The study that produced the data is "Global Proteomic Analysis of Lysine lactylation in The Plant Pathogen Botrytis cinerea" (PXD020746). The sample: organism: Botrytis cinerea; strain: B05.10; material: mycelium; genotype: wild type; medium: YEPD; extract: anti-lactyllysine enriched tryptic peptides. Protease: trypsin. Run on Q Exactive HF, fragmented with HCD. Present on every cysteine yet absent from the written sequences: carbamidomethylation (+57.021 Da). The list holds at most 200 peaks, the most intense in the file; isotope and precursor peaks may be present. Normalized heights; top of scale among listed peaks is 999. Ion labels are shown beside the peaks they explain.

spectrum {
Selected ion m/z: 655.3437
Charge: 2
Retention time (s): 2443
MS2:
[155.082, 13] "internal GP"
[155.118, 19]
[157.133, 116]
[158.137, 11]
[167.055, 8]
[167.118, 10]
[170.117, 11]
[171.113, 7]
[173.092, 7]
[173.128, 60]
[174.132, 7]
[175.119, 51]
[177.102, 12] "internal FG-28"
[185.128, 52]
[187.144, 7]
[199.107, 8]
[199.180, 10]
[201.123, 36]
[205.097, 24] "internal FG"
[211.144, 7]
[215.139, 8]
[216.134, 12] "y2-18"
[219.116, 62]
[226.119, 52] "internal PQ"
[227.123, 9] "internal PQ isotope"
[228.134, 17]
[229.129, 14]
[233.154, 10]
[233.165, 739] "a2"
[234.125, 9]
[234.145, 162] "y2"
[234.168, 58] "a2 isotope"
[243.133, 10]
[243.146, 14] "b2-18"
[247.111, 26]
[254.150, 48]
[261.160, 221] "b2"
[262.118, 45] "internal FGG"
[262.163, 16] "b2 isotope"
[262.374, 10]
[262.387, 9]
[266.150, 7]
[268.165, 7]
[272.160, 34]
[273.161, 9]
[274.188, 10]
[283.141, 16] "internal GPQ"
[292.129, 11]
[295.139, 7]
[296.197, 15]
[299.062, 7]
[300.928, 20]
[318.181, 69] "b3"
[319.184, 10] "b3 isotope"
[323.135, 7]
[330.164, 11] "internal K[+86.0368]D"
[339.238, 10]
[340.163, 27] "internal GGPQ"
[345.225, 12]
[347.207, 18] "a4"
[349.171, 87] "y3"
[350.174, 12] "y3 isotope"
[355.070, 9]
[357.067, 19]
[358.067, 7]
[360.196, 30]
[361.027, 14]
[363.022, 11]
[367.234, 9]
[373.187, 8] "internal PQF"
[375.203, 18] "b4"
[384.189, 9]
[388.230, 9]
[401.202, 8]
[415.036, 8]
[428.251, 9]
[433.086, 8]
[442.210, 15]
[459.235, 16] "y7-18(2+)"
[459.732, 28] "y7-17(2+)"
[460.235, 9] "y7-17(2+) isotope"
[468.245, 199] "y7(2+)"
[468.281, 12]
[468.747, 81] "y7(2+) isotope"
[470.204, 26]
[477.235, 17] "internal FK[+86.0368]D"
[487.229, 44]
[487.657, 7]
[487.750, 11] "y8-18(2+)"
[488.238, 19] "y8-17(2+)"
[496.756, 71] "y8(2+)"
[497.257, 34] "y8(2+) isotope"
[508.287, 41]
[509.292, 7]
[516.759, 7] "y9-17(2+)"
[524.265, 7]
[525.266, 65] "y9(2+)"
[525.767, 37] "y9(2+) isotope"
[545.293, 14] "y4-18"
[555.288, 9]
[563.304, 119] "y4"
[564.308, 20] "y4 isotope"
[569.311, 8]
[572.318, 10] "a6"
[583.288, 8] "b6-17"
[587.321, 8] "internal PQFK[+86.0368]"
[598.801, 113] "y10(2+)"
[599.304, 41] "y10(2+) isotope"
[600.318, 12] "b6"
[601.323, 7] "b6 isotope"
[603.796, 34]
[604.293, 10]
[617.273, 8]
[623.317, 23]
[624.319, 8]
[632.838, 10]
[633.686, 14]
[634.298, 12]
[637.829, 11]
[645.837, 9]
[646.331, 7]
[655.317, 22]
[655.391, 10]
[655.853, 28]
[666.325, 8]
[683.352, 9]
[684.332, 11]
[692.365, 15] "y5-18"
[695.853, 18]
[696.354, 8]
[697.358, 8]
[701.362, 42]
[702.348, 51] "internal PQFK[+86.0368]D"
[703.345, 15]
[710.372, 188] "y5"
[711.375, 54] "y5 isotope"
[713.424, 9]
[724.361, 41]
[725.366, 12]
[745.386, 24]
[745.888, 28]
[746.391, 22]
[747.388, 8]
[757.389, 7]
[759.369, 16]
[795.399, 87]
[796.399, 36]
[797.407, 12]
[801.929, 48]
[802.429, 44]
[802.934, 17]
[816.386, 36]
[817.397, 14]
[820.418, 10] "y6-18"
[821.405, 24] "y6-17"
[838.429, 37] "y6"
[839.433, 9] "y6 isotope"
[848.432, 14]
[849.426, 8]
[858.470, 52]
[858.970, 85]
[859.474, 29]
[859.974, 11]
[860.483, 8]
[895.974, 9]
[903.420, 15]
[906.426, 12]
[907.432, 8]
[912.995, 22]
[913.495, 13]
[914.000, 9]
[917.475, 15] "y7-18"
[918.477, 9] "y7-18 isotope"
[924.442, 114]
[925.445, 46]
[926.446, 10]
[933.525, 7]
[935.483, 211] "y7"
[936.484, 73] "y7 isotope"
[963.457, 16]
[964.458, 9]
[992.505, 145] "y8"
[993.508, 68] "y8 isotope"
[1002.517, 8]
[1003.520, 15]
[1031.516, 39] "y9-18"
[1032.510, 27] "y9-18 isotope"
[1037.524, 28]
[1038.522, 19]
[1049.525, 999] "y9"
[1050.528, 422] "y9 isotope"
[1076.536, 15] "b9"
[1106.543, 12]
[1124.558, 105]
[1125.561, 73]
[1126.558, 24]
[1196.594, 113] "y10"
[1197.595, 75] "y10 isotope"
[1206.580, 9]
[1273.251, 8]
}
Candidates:
1. LFGGPQFK[+86.0368]DSK, strong, 90%
Precursor error: +1.1 ppm
Intensity explained: 66%
Bond coverage: 9 of 10
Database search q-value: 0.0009